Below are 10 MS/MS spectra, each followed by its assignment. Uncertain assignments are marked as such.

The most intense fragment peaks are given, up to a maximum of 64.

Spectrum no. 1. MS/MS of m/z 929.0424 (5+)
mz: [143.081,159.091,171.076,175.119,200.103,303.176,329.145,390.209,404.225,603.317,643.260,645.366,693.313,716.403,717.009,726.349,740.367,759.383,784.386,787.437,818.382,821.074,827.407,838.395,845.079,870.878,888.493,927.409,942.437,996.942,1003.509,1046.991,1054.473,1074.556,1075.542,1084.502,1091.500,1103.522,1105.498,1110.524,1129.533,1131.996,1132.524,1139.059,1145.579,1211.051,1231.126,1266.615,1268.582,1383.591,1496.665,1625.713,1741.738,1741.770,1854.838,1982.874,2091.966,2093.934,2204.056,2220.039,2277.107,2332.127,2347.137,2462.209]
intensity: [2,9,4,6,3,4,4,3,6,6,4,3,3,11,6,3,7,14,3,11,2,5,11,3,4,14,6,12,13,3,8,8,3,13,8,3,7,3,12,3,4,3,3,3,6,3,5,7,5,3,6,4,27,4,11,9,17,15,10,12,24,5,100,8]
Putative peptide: KHEAFESDLAAHQ(+0.98)DRVEQIAAIAQELNELDYYDSHNVNTR
Confidence: doubtful, 25%
Next best: KHEAFESDLAAHQDRVEQ(+0.98)IAAIAQELNELDYYDSHNVNTR, doubtful, 25%; KHEAFESDLAAHQDRVEQIAAIAQELN(+0.98)ELDYYDSHNVNTR, doubtful, 15%; something else, doubtful, 35%
The doubt is over which residue is modified.
Measured neutral mass: 4640.176 Da
Annotation (best match): 175.119 y1 | 390.209 y3 | 603.317 y5 | 740.367 y6 | 827.407 y7 | 942.437 y8 | 1105.498 y9 | 1268.582 y10 | 1383.591 y11 | 1496.665 y12 | 1625.713 y13 | 1046.991 b18 2+ | 1103.522 b19 2+ | 2277.107 b20 | 1139.059 b20 2+ | 1231.126 b22 2+ | 821.074 b22 3+ | 1266.615 b23 2+ | 2091.966 y17-H2O | 2347.137 y20-H2O | 1110.524 b10-H2O | 143.081 int(AA) | 200.103 int(AQ) | 329.145 int(AQE)

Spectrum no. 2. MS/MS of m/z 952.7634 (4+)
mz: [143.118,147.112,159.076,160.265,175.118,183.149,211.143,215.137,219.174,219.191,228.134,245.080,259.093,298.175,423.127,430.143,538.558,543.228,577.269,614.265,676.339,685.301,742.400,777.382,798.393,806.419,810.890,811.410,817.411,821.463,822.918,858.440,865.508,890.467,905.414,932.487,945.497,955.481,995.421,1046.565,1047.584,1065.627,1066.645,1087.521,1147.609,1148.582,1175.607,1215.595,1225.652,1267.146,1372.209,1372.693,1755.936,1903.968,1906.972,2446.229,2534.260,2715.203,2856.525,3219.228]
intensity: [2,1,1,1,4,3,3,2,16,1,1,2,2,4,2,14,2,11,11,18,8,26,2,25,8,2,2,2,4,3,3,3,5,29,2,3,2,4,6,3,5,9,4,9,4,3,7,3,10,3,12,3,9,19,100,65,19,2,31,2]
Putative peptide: no reliable match
Measured neutral mass: 3807.024 Da

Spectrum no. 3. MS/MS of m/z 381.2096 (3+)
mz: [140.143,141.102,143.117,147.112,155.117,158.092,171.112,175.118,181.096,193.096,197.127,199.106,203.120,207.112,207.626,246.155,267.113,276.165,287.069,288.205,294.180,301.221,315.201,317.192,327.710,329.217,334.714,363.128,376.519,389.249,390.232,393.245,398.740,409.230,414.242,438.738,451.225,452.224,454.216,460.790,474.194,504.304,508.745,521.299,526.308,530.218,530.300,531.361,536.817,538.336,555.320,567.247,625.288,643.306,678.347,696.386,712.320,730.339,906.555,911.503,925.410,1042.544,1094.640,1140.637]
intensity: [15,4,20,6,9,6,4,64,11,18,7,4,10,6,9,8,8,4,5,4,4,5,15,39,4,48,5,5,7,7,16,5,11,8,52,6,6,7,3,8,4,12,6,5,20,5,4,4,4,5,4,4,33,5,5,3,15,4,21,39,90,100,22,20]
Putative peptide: VMDQHK(+14.02)LTR
Confidence: fairly confident, 90%
Cleavages seen: 8 of 8
Protein match: Ezrin (EZR, P15311)
Organism: Homo sapiens
Measured neutral mass: 1140.607 Da
Annotation: 175.118 y1 | 276.165 y2 | 389.249 y3 | 531.361 y4 | 334.714 y5 2+ | 398.740 y6 2+ | 911.503 y7 | 1042.544 y8 | 474.194 b4 | 158.092 y1-NH3 | 390.232 y6-NH3 2+ | 203.120 a2

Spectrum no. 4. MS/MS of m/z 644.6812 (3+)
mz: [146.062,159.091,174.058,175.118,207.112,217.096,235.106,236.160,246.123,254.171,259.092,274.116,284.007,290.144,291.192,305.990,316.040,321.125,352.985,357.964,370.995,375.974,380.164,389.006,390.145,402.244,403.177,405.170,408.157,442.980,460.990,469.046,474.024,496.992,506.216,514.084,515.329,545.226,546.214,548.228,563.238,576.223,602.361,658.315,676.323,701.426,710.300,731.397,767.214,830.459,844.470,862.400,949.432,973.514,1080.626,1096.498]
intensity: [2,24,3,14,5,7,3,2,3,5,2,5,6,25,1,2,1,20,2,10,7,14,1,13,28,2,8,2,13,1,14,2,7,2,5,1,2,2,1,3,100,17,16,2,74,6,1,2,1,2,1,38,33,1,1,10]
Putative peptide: KN(+0.98)SLISSLEEEVSILNR
Confidence: leaning, 80%
Next best: something else, doubtful, 20%
Measured neutral mass: 1931.022 Da
Annotation: 175.118 y1 | 402.244 y3 | 515.329 y4 | 602.361 y5 | 701.426 y6 | 830.459 y7 | 731.397 b7 | 844.470 b8 | 973.514 b9

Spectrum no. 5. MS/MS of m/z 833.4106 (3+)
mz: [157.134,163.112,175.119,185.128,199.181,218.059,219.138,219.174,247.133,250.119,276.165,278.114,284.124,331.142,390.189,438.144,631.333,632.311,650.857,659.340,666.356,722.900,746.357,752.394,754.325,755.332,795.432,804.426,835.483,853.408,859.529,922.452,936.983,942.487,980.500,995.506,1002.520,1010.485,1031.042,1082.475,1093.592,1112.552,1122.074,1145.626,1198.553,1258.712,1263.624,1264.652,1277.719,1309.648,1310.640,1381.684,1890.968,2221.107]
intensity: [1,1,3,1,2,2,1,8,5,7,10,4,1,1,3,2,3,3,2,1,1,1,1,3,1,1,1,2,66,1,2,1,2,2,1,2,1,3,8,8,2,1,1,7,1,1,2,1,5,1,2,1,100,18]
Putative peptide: NYC(+57.02)GLPGEYWLGNDK(+14.02)ISQLTR
Confidence: leaning, 80%
Next best: something else, doubtful, 20%
Measured neutral mass: 2497.210 Da
Annotation: 175.119 y1 | 276.165 y2 | 859.529 y7 | 1145.626 y10 | 1258.712 y11 | 722.900 y12 2+ | 804.426 y13 2+ | 1890.968 y16 | 1002.520 y17 2+ | 1031.042 y18 2+ | 2221.107 y19 | 278.114 b2 | 438.144 b3 | 795.432 y13-H2O 2+ | 936.983 y16-H2O 2+ | 250.119 a2 | 218.059 int(C(+57.02)G) | 284.124 int(PGE) | 331.142 int(C(+57.02)GL)

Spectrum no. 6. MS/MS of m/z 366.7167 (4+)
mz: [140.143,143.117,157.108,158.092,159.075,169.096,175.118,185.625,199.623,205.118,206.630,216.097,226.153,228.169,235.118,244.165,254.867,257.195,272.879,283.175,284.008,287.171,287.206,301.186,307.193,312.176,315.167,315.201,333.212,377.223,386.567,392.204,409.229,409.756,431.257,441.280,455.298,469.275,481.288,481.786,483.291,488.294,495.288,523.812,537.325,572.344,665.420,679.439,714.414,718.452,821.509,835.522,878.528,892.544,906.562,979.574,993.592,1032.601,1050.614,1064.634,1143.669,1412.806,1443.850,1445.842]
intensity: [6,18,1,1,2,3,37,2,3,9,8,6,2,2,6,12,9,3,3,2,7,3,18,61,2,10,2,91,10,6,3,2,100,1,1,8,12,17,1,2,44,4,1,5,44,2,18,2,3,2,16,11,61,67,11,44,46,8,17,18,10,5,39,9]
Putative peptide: K(+14.02)SAPSTGGVKKPHR
Confidence: fairly confident, 90%
Cleavages seen: 10 of 13
Protein match: Histone H3.3 (H3-3A, P84243)
Organism: Homo sapiens
Measured neutral mass: 1462.838 Da
Annotation: 175.118 y1 | 312.176 y2 | 409.229 y3 | 205.118 y3 2+ | 537.325 y4 | 665.420 y5 | 333.212 y5 2+ | 821.509 y7 | 878.528 y8 | 979.574 y9 | 301.186 b3 | 199.623 b4 2+ | 157.108 y1-H2O | 158.092 y1-NH3 | 392.204 y3-NH3 | 431.257 y8-NH3 2+ | 481.288 y9-H2O 2+ | 283.175 b3-H2O | 159.075 int(SA) | 169.096 int(AP) | 216.097 int(TGG) | 226.153 int(KP) | 228.169 int(VK) | 235.118 int(PH) | 257.195 int(KK) | 315.167 int(TGGV) | 481.786 y9-H2O 2+ 13C

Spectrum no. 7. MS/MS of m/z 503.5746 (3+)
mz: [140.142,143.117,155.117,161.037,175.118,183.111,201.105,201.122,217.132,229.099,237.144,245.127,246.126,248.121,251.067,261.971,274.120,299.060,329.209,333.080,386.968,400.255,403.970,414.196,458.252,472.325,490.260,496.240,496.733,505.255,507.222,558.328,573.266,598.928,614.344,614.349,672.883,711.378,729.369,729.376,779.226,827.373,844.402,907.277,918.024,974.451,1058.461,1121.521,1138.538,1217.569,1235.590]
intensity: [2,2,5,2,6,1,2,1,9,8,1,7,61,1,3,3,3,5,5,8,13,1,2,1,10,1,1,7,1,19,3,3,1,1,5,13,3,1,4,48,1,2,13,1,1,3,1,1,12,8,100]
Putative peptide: C(+57.02)LPFFN(+0.98)DRPWR
Confidence: confident, 99%
Cleavages seen: 8 of 10
Protein match: Laminin subunit gamma-1 (LAMC1, P11047)
Organism: Homo sapiens
Measured neutral mass: 1507.702 Da
Annotation: 175.118 y1 | 458.252 y3 | 614.349 y4 | 729.376 y5 | 844.402 y6 | 496.240 y7 2+ | 1138.538 y8 | 1235.590 y9 | 274.120 b2 | 827.373 y6-NH3 | 414.196 y6-NH3 2+ | 974.451 y7-NH3 | 1121.521 y8-NH3 | 1217.569 y9-H2O | 246.126 a2 | 217.132 int(PF-CO) | 245.127 int(PF) | 507.222 int(PFFN(+0.98))

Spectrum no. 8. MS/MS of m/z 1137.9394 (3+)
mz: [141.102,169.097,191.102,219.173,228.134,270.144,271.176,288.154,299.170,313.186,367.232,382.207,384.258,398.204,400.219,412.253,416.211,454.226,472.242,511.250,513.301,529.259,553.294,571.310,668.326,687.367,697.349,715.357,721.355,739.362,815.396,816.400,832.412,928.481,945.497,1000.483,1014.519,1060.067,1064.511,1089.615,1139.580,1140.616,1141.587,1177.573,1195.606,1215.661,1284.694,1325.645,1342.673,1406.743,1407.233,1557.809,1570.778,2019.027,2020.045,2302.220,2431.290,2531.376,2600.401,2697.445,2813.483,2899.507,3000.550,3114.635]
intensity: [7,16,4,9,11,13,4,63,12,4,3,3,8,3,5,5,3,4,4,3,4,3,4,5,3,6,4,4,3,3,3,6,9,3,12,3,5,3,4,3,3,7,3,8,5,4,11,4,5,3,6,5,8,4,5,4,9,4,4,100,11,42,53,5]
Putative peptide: GVAALTSDPAVQAIVLDTASDVLDKASSLIE(+14.02)EAK
Confidence: doubtful, 10%
Next best: GVAALTSDPAVQAIVLDTASDVLDKASSLIEE(+14.02)AK, doubtful, 10%; GVAALTSDPAVQAIVLDTASDVLDK(+14.02)ASSLIEEAK, doubtful, 10%; something else, leaning, 70%
The doubt is over which residue is modified.
Measured neutral mass: 3410.796 Da
Annotation (best match): 1089.615 y10 | 2019.027 y19 | 2302.220 y22 | 1215.661 y23 2+ | 2600.401 y25 | 2697.445 y26 | 1406.743 y27 2+ | 2899.507 y28 | 3000.550 y29 | 228.134 b3 | 299.170 b4 | 412.253 b5 | 513.301 b6 | 715.357 b8 | 472.242 y4-H2O | 697.349 b8-H2O | 271.176 a4 | 384.258 a5 | 687.367 a8 | 141.102 int(PA-CO) | 169.097 int(PA) | 270.144 int(SSL-H2O) | 288.154 int(SSL) | 313.186 int(QAI) | 1407.233 y27 2+ 13C | 2020.045 y19 13C

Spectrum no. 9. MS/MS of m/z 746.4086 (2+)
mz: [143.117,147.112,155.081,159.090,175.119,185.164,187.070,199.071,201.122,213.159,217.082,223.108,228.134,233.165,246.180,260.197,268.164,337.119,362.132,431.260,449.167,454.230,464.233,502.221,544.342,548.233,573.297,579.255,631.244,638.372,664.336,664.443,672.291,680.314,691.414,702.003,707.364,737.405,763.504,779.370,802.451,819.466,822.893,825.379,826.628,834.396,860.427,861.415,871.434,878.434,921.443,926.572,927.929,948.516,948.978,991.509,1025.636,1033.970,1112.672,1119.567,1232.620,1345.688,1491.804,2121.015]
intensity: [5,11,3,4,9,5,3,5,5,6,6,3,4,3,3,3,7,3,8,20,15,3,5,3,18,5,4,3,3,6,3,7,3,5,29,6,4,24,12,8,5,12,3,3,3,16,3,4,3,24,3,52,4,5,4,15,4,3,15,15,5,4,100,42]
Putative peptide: ESYSVYVYK(+14.02)VLK
Confidence: fairly confident, 85%
Next best: something else, doubtful, 15%
Cleavages seen: 8 of 11
Measured neutral mass: 1490.803 Da
Annotation: 147.112 y1 | 260.197 y2 | 664.443 y5 | 763.504 y6 | 926.572 y7 | 1025.636 y8 | 1112.672 y9 | 638.372 y10 2+ | 217.082 b2 | 1232.620 b10 | 199.071 b2-H2O | 362.132 b3-H2O | 449.167 b4-H2O | 548.233 b5-H2O | 737.405 p-H2O 2+ | 1491.804 p

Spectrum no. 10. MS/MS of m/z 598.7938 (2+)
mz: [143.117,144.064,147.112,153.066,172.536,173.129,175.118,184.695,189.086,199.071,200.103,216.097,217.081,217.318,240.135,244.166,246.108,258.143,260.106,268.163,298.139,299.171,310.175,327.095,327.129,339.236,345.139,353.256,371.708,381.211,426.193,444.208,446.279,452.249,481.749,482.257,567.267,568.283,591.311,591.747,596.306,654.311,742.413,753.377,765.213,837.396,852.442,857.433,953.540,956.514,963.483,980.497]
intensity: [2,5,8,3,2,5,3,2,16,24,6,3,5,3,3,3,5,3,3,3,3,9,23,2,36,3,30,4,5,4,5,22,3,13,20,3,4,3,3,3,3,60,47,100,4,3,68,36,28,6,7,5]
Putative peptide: N(+0.98)TQVVSDAAYK
Confidence: confident, 99%
Cleavages seen: 9 of 10
Protein match: Nebulette (NEBL, O76041)
Organism: Homo sapiens
Measured neutral mass: 1195.573 Da
Annotation: 147.112 y1 | 310.175 y2 | 381.211 y3 | 452.249 y4 | 567.267 y5 | 654.311 y6 | 753.377 y7 | 852.442 y8 | 980.497 y9 | 217.081 b2 | 345.139 b3 | 444.208 b4 | 963.483 y9-NH3 | 481.749 y9-H2O 2+ | 199.071 b2-H2O | 327.129 b3-H2O | 426.193 b4-H2O | 189.086 a2

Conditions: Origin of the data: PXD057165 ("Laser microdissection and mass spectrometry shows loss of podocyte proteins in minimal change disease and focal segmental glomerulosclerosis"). Taxon: Homo sapiens. Observational proteomic study comparing podocyte proteins in laser-microdissected glomeruli from kidney biopsies of adults with minimal change disease and primary focal segmental glomerulosclerosis against membranous nephropathy (proteinuric control) and time-zero kidney transplant biopsies (nonproteinuric control). Each case was processed and analysed separately by label-free LC-MS/MS. Proteolytic enzyme: trypsin. The instrument was Q Exactive.